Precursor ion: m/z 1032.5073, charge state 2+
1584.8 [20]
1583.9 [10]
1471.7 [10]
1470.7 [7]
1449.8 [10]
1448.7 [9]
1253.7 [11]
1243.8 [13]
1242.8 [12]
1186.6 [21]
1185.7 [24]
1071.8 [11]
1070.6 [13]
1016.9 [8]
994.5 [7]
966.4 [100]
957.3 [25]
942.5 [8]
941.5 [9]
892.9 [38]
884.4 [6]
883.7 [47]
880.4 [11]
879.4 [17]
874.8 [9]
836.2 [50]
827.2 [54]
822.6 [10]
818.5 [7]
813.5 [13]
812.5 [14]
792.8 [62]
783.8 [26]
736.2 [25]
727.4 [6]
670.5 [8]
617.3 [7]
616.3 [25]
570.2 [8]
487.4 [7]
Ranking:
1) (tmt)-KEEPVEEDGPMLSLFD 80%
2) K(tmt)EEPVEEDGPMLSLFD 15%
The site of the modification is ambiguous.
Source protein: Large subunit ribosomal protein LP2 (PAPYR_6855, A0ABQ8UFR8)
Organism: Paratrimastix pyriformis
Peak assignments (top candidate):
- 487.4: b2
- 616.3: b3
- 617.3: b3 M+1
- 670.5: b10++
- 736.2: b11++
- 792.8: b12++
- 812.5: b5
- 822.6: y7
- 827.2: b13-H2O++
- 836.2: b13++
- 879.4: y8
- 880.4: y8 M+1
- 883.7: b14-H2O++
- 892.9: b14++
- 941.5: b6
- 966.4: b15++
- 994.5: y9
- 1070.6: b7
- 1071.8: b7 M+1
- 1185.7: b8
- 1186.6: b8 M+1
- 1242.8: b9
- 1448.7: y13
- 1449.8: y13 M+1
- 1470.7: b11
- 1583.9: b12

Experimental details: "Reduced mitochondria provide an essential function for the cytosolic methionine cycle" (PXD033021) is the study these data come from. In terms of species, the sample is from Paratrimastix pyriformis. Sample conditions: material: cells; tmt channels: differential centrifugation subcellular fractions (LOPIT). Protease for the digest: trypsin. Fragmentation: CID; instrument: Orbitrap Fusion. The fragment scans are low resolution (about ±0.5 m/z).